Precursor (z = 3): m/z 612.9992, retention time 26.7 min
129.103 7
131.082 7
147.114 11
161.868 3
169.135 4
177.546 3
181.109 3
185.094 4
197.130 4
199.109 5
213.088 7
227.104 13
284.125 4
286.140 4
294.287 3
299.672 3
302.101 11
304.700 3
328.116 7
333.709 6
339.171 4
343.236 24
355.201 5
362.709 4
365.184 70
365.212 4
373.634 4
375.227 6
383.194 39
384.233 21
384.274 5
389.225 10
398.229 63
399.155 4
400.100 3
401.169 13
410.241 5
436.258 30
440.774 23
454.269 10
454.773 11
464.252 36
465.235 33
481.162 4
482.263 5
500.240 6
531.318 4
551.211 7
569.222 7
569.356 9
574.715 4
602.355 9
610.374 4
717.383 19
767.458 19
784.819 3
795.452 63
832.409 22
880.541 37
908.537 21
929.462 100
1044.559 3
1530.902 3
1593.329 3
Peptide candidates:
1. RKVPEGGAIPDDASTPVK - 0.99
Modified residues: none
Calculated monoisotopic mass: 1835.9741 Da
Precursor error: +0.9 ppm
Share of listed intensity explained: 65%
Backbone bonds with an ion: 11 of 17
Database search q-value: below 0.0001
From protein: BRCA2-interacting transcriptional repressor EMSY (LOC113493186, A0A7E5VEX5)
Protein positions: 189-206
Neutral mass: 1835.976 Da
Fragment assignments:
929.462,y9+
795.452,b8+
398.229,b8++
383.194,internal VPEG
880.541,a9+
465.235,y9++
343.236,y3+
832.409,y8+
908.537,b9+
767.458,a8+
717.383,y7+
227.104,internal PE
147.114,y1+
454.773,b9++
302.101,internal DDA
389.225,b8-H2O++
454.269,internal KVPE
602.355,y6+
328.116,internal PDD
213.088,internal PD
129.103,y1-H2O+
199.109,internal TP
384.274,b3+
531.318,y5+
286.140,internal STP
610.374,b5+
284.125,internal PEG
197.130,internal VP
362.709,b7++
169.135,internal VP-CO
399.155,internal PDDA
185.094,internal PD-CO

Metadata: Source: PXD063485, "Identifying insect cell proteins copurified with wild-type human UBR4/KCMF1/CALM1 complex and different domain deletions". Origin (species): Trichoplusia ni. Experimental condition: strain: High Five cells; material: purified recombinant human UBR4/KCMF1/CALM1 complex with copurified insect proteins; extract: HisTrap affinity and size-exclusion purification. Proteins were subjected to digestion with trypsin. Measured on Orbitrap Exploris 480 (HCD).